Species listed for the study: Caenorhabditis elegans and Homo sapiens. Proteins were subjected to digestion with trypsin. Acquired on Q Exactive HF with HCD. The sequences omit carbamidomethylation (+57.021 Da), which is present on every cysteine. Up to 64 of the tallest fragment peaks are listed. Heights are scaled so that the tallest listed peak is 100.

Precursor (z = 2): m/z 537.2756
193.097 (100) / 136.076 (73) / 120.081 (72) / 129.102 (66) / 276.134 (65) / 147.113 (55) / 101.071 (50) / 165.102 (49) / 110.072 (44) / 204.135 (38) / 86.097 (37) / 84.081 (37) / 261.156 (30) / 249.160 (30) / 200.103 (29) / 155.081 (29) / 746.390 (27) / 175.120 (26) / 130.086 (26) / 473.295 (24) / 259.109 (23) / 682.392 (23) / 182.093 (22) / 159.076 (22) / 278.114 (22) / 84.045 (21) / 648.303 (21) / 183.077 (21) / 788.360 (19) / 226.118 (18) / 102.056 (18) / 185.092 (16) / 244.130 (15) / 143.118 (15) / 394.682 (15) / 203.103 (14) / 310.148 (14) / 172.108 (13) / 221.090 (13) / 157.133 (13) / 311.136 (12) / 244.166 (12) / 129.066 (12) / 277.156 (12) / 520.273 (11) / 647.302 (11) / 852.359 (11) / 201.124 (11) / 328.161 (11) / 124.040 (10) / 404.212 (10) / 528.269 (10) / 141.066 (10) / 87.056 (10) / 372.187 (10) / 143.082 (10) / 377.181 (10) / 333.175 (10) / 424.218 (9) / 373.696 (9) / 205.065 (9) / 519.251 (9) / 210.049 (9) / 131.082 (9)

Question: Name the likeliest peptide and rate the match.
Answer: QAQPLM[Oxidation]QNK (very likely, 95%)

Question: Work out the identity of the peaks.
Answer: 84.045 immonium Q-NH3, 84.081 immonium K-NH3, 86.097 immonium L/I, 87.056 immonium N, 101.071 a1, 129.102 y1-H2O, 130.086 y1-NH3, 147.113 y1, 172.108 a2, 182.093 b2-H2O, 183.077 b2-NH3, 200.103 b2, 244.130 y2-NH3, 261.156 y2, 310.148 b3-H2O, 311.136 b3-NH3, 328.161 b3, 372.187 y3-NH3, 373.696 y6++, 528.269 prec-H2O++, 682.392 y6-CH4SO, 746.390 y6

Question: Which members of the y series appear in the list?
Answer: y1, y2 and y6.

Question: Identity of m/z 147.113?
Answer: The m/z 147.113 peak is y1, meaning the last residue (K), charge 1+.

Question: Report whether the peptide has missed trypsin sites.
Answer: None.

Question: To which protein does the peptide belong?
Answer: EGF-like domain-containing protein (gldi-2, Q7JP80, Caenorhabditis elegans), residues 756 to 764.